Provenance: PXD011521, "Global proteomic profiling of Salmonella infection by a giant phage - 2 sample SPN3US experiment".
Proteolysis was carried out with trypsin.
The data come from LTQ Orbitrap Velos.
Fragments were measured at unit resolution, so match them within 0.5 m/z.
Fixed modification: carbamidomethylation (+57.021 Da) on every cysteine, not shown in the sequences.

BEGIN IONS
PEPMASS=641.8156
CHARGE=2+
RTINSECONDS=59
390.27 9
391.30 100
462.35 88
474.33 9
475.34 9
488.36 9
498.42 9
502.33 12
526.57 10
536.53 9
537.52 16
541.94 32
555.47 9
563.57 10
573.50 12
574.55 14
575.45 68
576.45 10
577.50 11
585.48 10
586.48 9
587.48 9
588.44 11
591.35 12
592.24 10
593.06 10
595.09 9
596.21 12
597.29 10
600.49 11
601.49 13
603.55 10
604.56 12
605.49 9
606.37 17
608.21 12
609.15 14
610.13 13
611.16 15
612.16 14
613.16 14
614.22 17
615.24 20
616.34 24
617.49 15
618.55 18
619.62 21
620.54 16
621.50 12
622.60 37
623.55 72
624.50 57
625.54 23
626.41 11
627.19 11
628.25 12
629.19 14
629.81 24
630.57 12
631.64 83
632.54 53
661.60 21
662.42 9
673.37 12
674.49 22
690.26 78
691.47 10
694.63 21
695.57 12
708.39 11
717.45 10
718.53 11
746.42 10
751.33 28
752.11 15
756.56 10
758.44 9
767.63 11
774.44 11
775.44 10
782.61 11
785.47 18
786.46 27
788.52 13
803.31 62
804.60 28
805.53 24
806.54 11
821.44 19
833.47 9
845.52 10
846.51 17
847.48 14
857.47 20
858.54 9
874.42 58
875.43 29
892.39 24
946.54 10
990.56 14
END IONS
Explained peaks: 391.30 y3 +PFK; 462.35 y4 +A; 575.45 y5 +L; 674.49 y6 +V; 788.52 y7 +N; 990.56 y9 +DS; 708.39 b6; 821.44 b7 +L; 892.39 b8 +A; 874.42 b8-H2O; 576.45 y5 13C
Top hit: EYDSNVLAPFK (prob. 99%)
Mods: none; Elemental formula: C59H87N13O19; Explained intensity: 21%; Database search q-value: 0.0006; Order taken from the database: E1-Y2, D3-S4, P9-K11